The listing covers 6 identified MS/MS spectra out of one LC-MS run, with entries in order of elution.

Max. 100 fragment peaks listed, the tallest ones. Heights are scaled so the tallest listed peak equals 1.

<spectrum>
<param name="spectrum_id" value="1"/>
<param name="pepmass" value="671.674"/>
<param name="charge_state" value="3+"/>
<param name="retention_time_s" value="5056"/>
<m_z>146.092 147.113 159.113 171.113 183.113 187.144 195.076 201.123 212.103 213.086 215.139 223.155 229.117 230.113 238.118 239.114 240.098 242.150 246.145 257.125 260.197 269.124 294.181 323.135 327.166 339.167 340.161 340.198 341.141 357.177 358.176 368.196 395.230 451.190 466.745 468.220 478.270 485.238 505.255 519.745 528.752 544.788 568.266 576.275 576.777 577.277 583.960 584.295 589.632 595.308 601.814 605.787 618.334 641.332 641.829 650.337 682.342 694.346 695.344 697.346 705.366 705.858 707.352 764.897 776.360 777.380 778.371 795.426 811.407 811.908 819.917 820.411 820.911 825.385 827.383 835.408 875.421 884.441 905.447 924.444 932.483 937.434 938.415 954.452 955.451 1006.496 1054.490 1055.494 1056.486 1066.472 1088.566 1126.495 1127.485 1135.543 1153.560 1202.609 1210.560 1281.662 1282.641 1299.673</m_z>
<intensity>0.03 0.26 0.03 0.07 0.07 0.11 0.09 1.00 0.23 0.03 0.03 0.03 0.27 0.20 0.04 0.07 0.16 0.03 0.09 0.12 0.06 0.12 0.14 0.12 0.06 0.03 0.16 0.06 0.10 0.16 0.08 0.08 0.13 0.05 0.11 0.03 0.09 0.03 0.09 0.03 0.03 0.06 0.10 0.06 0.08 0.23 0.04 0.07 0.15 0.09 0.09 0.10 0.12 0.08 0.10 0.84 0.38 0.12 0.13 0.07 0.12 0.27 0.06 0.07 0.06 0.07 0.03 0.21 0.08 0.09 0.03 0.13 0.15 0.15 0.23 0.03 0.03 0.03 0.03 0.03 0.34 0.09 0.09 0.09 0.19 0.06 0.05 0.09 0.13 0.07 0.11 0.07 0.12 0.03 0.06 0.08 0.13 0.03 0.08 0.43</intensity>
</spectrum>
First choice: DLQQTQPNGVHISAETFK, 99%
Residues whose order the peaks leave open: D1-L2, T5-Q6, G9-V10, A14-E15
Explained peaks:
147.113 → y1
201.123 → a2
212.103 → internal PN
229.117 → b2
230.113 → internal QT
242.150 → internal LQ
257.125 → internal QQ
269.124 → internal PNG
294.181 → y2
327.166 → internal TQP
339.167 → b3-H2O
340.161 → internal QPN
357.177 → b3
368.196 → internal PNGV
395.230 → y3
466.745 → y8^2+
485.238 → b4
505.255 → internal PNGVH
544.788 → y10^2+
568.266 → b5-H2O
595.308 → y5
601.814 → y11^2+
618.334 → internal PNGVHI
641.332 → y12-H2O^2+
641.829 → y12-NH3^2+
650.337 → y12^2+
682.342 → y6
705.366 → y13-H2O^2+
705.858 → y13-NH3^2+
764.897 → y14^2+
795.426 → y7
811.407 → b7
819.917 → y15-H2O^2+
820.411 → y15-NH3^2+
820.911 → y15-NH3^2+ isotope
884.441 → y16-NH3^2+
932.483 → y8
1088.566 → y10
1202.609 → y11
1281.662 → y12-H2O
1282.641 → y12-NH3
1299.673 → y12
Probable second peptide in the scan: MGPTQMTDSMIK (2+, m/z 670.31): y2 260.197, y4 478.270, y6 694.346, y7 825.385, y9 1054.490

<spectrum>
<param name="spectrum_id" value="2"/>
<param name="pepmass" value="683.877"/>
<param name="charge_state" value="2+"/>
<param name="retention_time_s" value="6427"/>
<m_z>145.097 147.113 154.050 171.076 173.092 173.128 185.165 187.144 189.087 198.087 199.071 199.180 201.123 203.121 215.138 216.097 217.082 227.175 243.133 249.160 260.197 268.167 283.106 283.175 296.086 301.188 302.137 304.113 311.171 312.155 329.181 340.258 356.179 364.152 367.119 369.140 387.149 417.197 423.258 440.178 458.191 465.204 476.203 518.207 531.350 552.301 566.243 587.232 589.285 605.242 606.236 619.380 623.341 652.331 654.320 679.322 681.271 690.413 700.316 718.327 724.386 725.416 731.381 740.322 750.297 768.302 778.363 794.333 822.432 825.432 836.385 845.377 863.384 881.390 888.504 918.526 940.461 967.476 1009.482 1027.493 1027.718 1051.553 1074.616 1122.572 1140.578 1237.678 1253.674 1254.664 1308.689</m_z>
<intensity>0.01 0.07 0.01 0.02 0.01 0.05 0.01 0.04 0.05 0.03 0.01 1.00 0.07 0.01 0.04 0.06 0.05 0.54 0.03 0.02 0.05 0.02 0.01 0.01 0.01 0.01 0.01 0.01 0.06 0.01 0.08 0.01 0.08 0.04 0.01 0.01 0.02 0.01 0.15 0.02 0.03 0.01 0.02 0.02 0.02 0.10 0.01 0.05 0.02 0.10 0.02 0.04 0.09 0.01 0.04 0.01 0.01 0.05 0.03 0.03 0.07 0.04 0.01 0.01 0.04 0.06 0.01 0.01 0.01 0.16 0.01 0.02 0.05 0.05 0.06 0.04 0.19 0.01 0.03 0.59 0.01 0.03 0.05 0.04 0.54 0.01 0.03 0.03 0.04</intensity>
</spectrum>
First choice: LIISDTTAEYLK, 99%
Residues whose order the peaks leave open: none
Explained peaks:
145.097 → internal TA-CO
147.113 → y1
173.092 → internal TA
173.128 → internal IS-CO
189.087 → internal DT-CO
199.071 → internal DT-H2O
199.180 → a2
201.123 → internal IS
217.082 → internal DT
227.175 → b2
260.197 → y2
302.137 → internal TAE
304.113 → internal SDT
340.258 → b3
364.152 → internal AEY
417.197 → internal ISDT
423.258 → y3
552.301 → y4
623.341 → y5
724.386 → y6
825.432 → y7
940.461 → y8
1009.482 → y9-H2O
1027.493 → y9
1122.572 → y10-H2O
1140.578 → y10

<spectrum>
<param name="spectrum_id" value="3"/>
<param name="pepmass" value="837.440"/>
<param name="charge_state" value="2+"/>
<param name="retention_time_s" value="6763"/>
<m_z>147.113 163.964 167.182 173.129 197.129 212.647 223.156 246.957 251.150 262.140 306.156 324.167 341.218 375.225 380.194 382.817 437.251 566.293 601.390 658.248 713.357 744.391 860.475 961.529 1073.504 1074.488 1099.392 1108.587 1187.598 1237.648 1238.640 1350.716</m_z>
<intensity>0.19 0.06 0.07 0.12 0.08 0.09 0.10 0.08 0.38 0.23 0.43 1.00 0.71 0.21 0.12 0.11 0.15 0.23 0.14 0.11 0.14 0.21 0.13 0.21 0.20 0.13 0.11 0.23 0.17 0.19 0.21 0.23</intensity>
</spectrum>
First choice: SVHLEFTGSDLLIDK, 99%
Residues whose order the peaks leave open: S1-V2, G8-D10
Explained peaks:
147.113 → y1
223.156 → internal HL-CO
251.150 → internal HL
262.140 → y2
306.156 → b3-H2O
324.167 → b3
375.225 → y3
380.194 → internal HLE
437.251 → b4
566.293 → b5
601.390 → y5
713.357 → b6
744.391 → y13^2+
860.475 → y8
961.529 → y9
1108.587 → y10
1350.716 → y12

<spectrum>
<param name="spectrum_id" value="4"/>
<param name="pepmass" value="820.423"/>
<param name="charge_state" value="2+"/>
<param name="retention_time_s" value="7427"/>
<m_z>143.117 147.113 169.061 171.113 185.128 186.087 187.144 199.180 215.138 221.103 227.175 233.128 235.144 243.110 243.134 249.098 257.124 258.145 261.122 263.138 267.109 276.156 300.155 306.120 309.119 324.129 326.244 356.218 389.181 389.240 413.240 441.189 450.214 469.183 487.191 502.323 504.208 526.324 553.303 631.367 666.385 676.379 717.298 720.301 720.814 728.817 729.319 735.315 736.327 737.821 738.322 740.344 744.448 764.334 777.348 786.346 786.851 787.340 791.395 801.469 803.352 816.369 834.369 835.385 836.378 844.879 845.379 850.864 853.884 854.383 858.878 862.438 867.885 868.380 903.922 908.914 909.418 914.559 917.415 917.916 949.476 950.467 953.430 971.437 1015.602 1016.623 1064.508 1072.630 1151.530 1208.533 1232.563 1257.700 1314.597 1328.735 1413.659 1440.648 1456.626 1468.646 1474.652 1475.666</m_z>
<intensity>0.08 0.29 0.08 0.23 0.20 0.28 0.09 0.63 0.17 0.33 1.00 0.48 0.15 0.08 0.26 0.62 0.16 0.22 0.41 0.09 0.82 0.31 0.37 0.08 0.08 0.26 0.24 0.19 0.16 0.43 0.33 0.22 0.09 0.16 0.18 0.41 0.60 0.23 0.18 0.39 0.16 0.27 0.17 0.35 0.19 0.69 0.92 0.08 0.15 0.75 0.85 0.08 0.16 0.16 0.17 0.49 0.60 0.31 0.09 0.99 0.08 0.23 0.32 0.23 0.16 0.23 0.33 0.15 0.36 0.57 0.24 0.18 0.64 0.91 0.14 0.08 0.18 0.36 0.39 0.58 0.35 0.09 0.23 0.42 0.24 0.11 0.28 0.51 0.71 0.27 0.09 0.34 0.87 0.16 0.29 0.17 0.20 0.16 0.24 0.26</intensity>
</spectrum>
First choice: LLVYSDSADLIMGSR, 99%
Residues whose order the peaks leave open: M12-R15
Explained peaks:
199.180 → a2
227.175 → b2
326.244 → b3
450.214 → y4
676.379 → y6
791.395 → y7
862.438 → y8
949.476 → y9
1064.508 → y10
1151.530 → y11
1314.597 → y12
1413.659 → y13
Probable second peptide in the scan: EHGYTFVHPYQDPYVIAGQGTIGIEILEK (4+, m/z 819.42): y1 147.113, b2 267.109, y2 276.156, b3 324.129, y3 389.240, b4 487.191, y4 502.323, y5 631.367, y6 744.448, y7 801.469, y8 914.559, b8 971.437, y9 1015.602, y10 1072.630, y12 1257.700, y13 1328.735

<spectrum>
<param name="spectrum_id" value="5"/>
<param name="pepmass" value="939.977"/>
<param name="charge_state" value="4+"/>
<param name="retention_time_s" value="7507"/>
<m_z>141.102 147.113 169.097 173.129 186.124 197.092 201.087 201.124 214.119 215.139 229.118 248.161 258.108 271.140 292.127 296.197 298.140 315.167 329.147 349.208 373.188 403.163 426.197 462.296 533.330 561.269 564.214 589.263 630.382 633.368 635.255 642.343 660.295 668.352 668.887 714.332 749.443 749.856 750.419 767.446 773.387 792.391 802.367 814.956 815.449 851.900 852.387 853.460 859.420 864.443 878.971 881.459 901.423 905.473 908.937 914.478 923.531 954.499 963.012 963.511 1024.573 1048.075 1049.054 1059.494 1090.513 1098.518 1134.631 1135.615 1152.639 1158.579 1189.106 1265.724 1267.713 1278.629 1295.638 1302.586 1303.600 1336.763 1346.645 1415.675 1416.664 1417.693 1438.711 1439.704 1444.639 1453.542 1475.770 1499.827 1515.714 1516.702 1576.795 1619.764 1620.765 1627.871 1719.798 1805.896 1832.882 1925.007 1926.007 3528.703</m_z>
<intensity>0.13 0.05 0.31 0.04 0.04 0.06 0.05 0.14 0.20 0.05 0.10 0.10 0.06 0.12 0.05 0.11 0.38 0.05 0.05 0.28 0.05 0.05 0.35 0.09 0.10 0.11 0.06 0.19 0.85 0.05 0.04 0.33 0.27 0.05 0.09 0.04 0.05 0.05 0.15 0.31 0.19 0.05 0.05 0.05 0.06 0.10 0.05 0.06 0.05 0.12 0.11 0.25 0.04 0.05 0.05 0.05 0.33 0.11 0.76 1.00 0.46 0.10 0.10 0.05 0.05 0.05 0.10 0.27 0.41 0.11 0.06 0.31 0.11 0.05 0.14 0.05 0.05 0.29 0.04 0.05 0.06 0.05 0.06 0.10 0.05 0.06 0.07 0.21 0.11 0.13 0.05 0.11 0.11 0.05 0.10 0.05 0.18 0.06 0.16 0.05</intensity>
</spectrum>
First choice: VNGFNVLHPMGYDAFGLPAEQYAIQTGVHPAITTK, 99%
Residues whose order the peaks leave open: V1-N2, F4-H8, P9-G11, Y12-A14, G27-V28
Explained peaks:
141.102 → internal PA-CO
147.113 → y1
169.097 → internal PA
186.124 → a2
197.092 → b2-NH3
201.087 → internal AE
214.119 → b2
215.139 → internal IT
248.161 → y2
258.108 → internal EQ
271.140 → b3
292.127 → internal QY
298.140 → internal PAE
329.147 → internal AEQ
349.208 → y3
426.197 → internal PAEQ
462.296 → y4
533.330 → y5
564.214 → internal PMGYD
589.263 → internal PAEQY
630.382 → y6
633.368 → y12^2+
635.255 → internal PMGYDA
642.343 → y18^3+
660.295 → internal PAEQYA
668.887 → y13^2+
714.332 → b13-NH3^2+
750.419 → y14^2+
767.446 → y7
851.900 → b16-NH3^2+
864.443 → y24^3+
878.971 → y16^2+
881.459 → b8
905.473 → y17-H2O^2+
914.478 → y17^2+
923.531 → y9
954.499 → y18-NH3^2+
963.012 → y18^2+
963.511 → y18^2+ isotope
1024.573 → y10
1048.075 → y20^2+
1134.631 → y11-H2O
1135.615 → y11-NH3
1152.639 → y11
1265.724 → y12
1336.763 → y13
1417.693 → b26^2+
1438.711 → y27^2+
1499.827 → y14
1515.714 → b14
1627.871 → y15
1719.798 → b16
1805.896 → b34^2+
1832.882 → b17
1925.007 → y18

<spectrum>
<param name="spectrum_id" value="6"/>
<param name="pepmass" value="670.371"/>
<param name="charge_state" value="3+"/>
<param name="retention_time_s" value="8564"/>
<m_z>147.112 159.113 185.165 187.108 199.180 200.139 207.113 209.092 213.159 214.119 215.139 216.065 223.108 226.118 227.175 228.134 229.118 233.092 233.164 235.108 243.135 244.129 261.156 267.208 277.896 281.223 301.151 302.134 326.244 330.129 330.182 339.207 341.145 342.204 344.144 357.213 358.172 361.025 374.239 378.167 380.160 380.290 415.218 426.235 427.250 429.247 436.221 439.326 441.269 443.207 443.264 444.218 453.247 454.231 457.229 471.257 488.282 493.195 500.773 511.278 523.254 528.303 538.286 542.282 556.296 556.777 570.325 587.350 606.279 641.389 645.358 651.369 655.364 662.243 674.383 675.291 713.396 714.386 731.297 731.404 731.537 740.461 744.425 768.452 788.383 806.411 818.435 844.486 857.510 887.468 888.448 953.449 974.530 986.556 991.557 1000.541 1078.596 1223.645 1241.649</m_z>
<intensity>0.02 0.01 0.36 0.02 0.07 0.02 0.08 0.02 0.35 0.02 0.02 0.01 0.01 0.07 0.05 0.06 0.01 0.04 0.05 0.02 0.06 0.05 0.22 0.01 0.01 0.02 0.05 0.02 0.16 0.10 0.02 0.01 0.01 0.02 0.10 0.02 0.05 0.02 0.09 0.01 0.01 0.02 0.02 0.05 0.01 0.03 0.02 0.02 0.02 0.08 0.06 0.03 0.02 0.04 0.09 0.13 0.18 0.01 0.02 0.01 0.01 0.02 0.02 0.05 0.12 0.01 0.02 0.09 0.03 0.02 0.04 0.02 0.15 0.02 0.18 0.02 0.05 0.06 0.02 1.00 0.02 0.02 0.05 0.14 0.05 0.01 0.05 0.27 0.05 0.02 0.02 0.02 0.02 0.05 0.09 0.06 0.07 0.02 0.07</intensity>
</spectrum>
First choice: IVLIDDVYSFLGSVNLNK, 99%
Residues whose order the peaks leave open: I1-V2, D5-V7
Explained peaks:
147.112 → y1
159.113 → internal SV-CO
185.165 → a2
187.108 → internal SV
199.180 → internal LI-CO
200.139 → internal NL-CO
207.113 → internal SF-CO
213.159 → b2
214.119 → internal VN
227.175 → internal LI
228.134 → internal NL
229.118 → internal ID
235.108 → internal SF
244.129 → y2-NH3
261.156 → y2
301.151 → internal SVN
326.244 → b3
330.129 → internal DDV
342.204 → internal LID
344.144 → internal IDD
357.213 → y3-NH3
358.172 → internal GSVN
374.239 → y3
378.167 → internal DVY
439.326 → b4
441.269 → internal VLID
457.229 → internal LIDD
471.257 → y4-NH3
488.282 → y4
493.195 → internal DDVY
570.325 → y5-NH3
587.350 → y5
651.369 → b6-H2O
674.383 → y6
713.396 → y7-H2O
731.404 → y7
768.452 → b7
844.486 → y8
974.530 → y9-NH3
991.557 → y9
1000.541 → b9-H2O
1078.596 → y10
1223.645 → y11-H2O
1241.649 → y11

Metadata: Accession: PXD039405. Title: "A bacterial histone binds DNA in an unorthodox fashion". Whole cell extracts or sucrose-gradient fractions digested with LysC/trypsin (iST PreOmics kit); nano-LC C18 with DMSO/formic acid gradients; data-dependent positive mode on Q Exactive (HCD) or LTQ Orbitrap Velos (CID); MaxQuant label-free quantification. The sample: organism: Bdellovibrio bacteriovorus; material: cells; extract: whole cell extract; method: Q Exactive, HCD, 120 min gradient. Proteins were subjected to digestion with trypsin. Fragmentation mode: HCD.